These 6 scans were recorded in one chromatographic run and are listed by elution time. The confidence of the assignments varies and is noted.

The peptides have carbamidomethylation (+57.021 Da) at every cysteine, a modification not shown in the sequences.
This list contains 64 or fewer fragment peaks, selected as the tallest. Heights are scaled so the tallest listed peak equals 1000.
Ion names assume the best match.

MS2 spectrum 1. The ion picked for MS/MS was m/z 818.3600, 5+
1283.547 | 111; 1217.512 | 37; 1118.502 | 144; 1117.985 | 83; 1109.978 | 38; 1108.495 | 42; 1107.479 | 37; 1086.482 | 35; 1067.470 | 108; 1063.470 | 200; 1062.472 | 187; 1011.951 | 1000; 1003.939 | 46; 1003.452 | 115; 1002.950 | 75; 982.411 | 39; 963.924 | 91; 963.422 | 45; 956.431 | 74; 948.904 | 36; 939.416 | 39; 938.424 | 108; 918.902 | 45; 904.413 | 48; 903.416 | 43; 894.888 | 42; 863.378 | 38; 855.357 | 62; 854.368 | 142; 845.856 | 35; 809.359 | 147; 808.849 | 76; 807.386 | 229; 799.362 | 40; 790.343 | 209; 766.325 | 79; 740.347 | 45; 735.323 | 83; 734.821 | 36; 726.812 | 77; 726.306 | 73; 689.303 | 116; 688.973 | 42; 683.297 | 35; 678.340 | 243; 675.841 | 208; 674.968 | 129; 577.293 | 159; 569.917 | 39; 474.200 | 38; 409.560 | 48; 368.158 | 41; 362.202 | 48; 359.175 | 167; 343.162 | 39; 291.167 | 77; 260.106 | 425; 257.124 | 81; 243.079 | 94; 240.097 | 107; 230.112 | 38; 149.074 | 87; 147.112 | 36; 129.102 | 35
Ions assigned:
147.112	y1 +K
291.167	y3 +GS
362.202	y4 +A
577.293	y6 +SQ
678.340	y7 +T
807.386	y8 +E
938.424	y9 +M
1067.470	y10 +E
1283.547	y12 +SE
863.378	y16++
963.422	y18++ +AE
1011.951	y19++ +P
674.968	y19+++
1062.472	y20++ +T
260.106	b2 +MQ
359.175	b3 +V
474.200	b4 +D
726.306	b12++
790.343	b13++ +Q
854.368	b14++ +Q
129.102	y1-H2O
918.902	y17-H2O++
1002.950	y19-H2O++
1117.985	y21-NH3++
243.079	b2-NH3
845.856	b14-NH3++
230.112	internal-QT
257.124	internal-QQ
343.162	internal-QVD
726.812	b12++ M+1
963.924	y18++ M+1
1003.452	y19-H2O++ M+1
What it could be:
1. MQVDQEEPHVEEQQQQTPAENKAESEEMETSQAGSK picked at isotope +1 - 70%
2. MQVDQEEPHVEEQQQ[+0.9840]QTPAENKAESEEMETSQAGSK - 10%
3. MQVDQEEPHVEEQQQQ[+0.9840]TPAENKAESEEMETSQAGSK - 5%
4. anything else - 15%
Protein match: Heat shock 70 kDa protein 4 (HSPA4, P34932)

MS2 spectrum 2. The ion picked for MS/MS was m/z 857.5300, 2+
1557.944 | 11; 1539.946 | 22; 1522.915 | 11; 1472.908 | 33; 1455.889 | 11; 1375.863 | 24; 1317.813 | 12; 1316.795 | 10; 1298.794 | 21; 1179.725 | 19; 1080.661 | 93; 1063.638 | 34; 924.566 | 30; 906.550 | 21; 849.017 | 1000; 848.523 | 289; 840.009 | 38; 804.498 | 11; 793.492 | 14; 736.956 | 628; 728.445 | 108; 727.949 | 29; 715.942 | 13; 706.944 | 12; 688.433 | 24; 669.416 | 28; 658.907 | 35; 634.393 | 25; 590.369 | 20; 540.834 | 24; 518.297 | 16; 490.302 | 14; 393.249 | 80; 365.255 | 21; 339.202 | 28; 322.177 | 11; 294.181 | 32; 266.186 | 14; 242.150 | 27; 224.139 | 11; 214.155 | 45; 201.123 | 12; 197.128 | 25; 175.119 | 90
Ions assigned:
175.119	y1 +R
669.416	y6
1080.661	y10
540.834	y10++
1179.725	y11 +V
590.369	y11++
1375.863	y13 +PV
688.433	y13++
1472.908	y14 +P
736.956	y14++
793.492	y15++ +L
242.150	b2 +QL
339.202	b3 +P
634.393	b6 +PVV
1539.946	b15
1063.638	y10-NH3
1455.889	y14-NH3
727.949	y14-H2O++
728.445	y14-NH3++
224.139	b2-H2O
322.177	b3-NH3
518.297	b5-NH3
1522.915	b15-NH3
214.155	a2
848.523	precursor-H2O++
849.017	precursor-NH3++
197.128	internal-PV
294.181	internal-PPV
393.249	internal-PPVV
490.302	internal-PPVVP
What it could be:
1. QLPPVVPVSKPGALRR - 90%
Cleavages seen: 7 of 15
Protein match: Telethonin (TCAP, O15273)

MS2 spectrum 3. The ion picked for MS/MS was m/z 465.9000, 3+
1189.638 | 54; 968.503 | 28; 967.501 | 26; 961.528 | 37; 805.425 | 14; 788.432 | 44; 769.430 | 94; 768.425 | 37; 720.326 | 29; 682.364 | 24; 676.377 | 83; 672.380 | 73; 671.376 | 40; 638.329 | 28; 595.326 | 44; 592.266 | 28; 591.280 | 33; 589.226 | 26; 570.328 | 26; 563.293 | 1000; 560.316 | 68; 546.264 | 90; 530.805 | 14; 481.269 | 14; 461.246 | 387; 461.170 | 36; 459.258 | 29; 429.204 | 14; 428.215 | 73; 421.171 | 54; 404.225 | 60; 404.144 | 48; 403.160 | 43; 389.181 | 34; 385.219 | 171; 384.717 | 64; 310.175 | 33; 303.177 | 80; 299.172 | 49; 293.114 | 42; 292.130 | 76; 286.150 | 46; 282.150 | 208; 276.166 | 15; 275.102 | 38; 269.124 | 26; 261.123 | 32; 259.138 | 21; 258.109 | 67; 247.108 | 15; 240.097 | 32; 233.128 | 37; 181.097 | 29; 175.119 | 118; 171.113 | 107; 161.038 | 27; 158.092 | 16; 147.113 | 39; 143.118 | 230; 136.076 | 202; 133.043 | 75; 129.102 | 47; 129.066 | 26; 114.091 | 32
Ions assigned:
175.119	y1 +R
303.177	y2 +Q
563.293	y4 +PY
282.150	y4++
676.377	y5 +L
805.425	y6 +Q[+0.9840]
171.113	b2 +GL
299.172	b3 +Q
428.215	b4 +E
591.280	b5 +Y
720.326	b6 +Q[+0.9840]
158.092	y1-NH3
286.150	y2-NH3
546.264	y4-NH3
143.118	a2
233.128	internal-PY-CO
240.097	internal-QE-H2O
258.109	internal-QE
261.123	internal-PY
275.102	internal-EY-H2O
292.130	internal-YQ
293.114	internal-EY
389.181	internal-PYQ
403.160	internal-QEY-H2O
421.171	internal-QEY
136.076	imm Y
What it could be:
1. GLQEYQ[+0.9840]LPYQR - 95%
Cleavages seen: 8 of 10
Protein match: Telethonin (TCAP, O15273)

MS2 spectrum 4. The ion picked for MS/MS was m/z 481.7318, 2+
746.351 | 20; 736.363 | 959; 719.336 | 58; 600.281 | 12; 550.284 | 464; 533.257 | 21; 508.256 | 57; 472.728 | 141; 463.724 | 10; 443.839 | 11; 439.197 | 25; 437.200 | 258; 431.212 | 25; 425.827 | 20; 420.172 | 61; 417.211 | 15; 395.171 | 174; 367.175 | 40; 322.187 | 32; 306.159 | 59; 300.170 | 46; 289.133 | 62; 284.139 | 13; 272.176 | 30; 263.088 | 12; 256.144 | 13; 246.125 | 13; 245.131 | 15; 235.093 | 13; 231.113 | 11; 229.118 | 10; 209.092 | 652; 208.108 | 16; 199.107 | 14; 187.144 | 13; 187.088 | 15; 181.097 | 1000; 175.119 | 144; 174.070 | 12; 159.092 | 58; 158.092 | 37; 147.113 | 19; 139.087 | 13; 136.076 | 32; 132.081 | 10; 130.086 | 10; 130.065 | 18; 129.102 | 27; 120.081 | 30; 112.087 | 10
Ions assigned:
175.119	y1 +R
306.159	y2 +M
437.200	y3 +M
550.284	y4 +L
736.363	y5 +W
417.211	y6++ +P
158.092	y1-NH3
289.133	y2-NH3
420.172	y3-NH3
533.257	y4-NH3
719.336	y5-NH3
209.092	b2-H2O
395.171	b3-H2O
508.256	b4-H2O
199.107	a2
472.728	precursor-H2O++
235.093	internal-MM-CO
245.131	internal-LM
256.144	internal-PW-CO
263.088	internal-MM
272.176	internal-WL-CO
284.139	internal-PW
300.170	internal-WL
431.212	internal-WLM
112.087	imm R-NH3
159.092	imm W
What it could be:
1. [+42.0106]-SPWLMMR - 99%
Cleavages seen: 6 of 6
Protein match: Telethonin (TCAP, O15273)

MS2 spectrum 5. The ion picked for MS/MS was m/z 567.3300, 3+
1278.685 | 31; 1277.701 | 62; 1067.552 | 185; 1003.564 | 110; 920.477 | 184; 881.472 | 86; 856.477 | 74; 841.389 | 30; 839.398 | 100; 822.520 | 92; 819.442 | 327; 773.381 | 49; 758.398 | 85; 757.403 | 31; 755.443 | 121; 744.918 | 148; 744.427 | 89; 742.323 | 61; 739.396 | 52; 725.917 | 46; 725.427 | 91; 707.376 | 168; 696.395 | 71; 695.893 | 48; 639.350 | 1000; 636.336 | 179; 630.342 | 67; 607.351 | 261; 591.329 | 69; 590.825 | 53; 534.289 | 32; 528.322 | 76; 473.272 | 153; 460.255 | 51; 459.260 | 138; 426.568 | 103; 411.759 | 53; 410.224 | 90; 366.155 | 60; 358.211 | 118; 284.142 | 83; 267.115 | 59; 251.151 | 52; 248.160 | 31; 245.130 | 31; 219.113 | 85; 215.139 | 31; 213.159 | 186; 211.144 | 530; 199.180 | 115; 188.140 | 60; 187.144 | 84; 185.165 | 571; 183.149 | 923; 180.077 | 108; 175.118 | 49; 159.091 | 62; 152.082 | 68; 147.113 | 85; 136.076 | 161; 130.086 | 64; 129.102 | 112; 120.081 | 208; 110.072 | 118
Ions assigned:
147.113	y1 +K
248.160	y2 +T
819.442	y8
410.224	y8++
920.477	y9 +T
1067.552	y10 +F
534.289	y10++
590.825	y11++ +I
1277.701	y12 +P
639.350	y12++
695.893	y13++ +L
744.427	y14++ +P
213.159	b2 +VL
129.102	y1-H2O
130.086	y1-NH3
358.211	y4-H2O
459.260	y5-CH4SO
755.443	y8-CH4SO
1003.564	y10-CH4SO
607.351	y12-CH4SO++
630.342	y12-H2O++
185.165	a2
120.081	imm F
591.329	y11++ M+1
696.395	y13++ M+1
What it could be:
1. VLPLPIFTPAKM[+15.9949]GATK - 99%
Cleavages seen: 9 of 15
Protein match: Telethonin (TCAP, O15273)

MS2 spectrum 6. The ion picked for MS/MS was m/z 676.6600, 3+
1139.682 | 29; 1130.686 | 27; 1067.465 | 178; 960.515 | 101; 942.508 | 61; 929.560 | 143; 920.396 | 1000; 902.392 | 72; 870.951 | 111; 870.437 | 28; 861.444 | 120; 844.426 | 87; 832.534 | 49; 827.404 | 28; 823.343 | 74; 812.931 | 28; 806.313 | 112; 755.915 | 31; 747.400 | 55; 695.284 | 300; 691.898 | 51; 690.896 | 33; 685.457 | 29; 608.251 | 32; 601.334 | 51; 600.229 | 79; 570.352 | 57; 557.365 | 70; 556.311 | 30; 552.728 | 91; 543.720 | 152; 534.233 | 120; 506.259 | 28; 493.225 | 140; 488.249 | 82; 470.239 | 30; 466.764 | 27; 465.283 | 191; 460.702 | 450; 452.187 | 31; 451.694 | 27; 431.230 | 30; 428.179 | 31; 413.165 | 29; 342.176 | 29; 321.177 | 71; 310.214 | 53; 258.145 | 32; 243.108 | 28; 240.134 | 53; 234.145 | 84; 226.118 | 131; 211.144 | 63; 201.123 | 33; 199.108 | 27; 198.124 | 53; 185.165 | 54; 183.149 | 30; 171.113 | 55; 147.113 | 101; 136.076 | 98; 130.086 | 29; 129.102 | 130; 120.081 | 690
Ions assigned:
147.113	y1 +K
234.145	y2 +S
321.177	y3 +S
493.225	y5 +GD
608.251	y6 +D
695.284	y7 +S
823.343	y8 +Q
920.396	y9 +P
460.702	y9++
1067.465	y10 +F
534.233	y10++
171.113	b2 +IG
258.145	b3 +S
506.259	b5 +FT
747.400	b7 +IQ
861.444	b8 +N
960.515	b9 +V
129.102	y1-H2O
130.086	y1-NH3
806.313	y8-NH3
902.392	y9-H2O
451.694	y9-H2O++
452.187	y9-NH3++
240.134	b3-H2O
488.249	b5-H2O
601.334	b6-H2O
844.426	b8-NH3
942.508	b9-H2O
198.124	internal-PQ-CO
226.118	internal-PQ
243.108	internal-QN
342.176	internal-QNV
428.179	internal-PQSD
600.229	internal-PQSDGD
120.081	imm F
What it could be:
1. IGSFTIQNVFPQSDGDSSK picked at isotope +1 - 90%
Cleavages seen: 14 of 18
Protein match: Heat shock 70 kDa protein 4L (HSPA4L, O95757)

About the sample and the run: In terms of species, the sample is from Homo sapiens. Digestion of the proteins employed trypsin. Fragmentation | HCD.